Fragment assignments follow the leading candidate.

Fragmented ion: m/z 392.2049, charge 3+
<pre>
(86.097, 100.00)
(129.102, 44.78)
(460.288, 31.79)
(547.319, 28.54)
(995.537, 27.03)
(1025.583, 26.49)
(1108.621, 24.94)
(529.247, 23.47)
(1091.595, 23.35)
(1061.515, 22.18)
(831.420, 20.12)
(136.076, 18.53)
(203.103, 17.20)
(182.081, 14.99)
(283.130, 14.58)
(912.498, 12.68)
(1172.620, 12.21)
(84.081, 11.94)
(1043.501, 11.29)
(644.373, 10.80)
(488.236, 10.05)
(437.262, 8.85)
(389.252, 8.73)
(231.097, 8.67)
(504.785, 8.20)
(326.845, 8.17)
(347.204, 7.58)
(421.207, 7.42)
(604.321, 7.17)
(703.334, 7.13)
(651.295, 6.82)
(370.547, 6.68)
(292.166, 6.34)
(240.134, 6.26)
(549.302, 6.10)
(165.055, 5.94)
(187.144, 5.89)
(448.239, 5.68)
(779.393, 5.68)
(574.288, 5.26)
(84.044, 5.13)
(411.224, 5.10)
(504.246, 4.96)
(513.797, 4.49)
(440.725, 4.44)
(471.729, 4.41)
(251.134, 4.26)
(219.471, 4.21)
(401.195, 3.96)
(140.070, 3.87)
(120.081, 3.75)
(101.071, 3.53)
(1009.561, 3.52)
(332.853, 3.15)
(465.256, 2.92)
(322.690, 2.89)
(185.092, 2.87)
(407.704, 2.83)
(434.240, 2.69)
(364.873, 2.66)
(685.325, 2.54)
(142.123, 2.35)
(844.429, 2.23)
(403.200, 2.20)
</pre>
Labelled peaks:
84.044  E-H2O immonium
84.081  K-NH3 immonium
86.097  L/I immonium
136.076  Y immonium
182.081  y1
187.144  a2
283.130  y2
403.200  internal KEY-H2O
407.704  y6-NH3++
411.224  y3
421.207  internal KEY
471.729  y7-H2O++
488.236  internal TEKE
549.302  internal KEYK
574.288  y4
685.325  y5-H2O
703.334  y5
831.420  y6
1043.501  y8-H2O
1061.515  y8
Call: ITEKEYKTY - 99%
Intensity explained: 38%
Cleavages seen: 7 of 8
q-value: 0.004
Residues the ladder does not order: T2-E3
Further peaks fit a co-eluting peptide: M(ox)PRQPSATRL (3+), giving y3 389.252, b3 401.195, y4 460.288, y5 547.319, y6 644.373, y9 1025.583

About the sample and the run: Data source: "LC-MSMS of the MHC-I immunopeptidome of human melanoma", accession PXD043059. The sample under study is from Homo sapiens. Sample details: extract: MHC class I immunoprecipitated peptides. Which protease was used? None; the peptides were measured undigested. Acquired on orbitrap.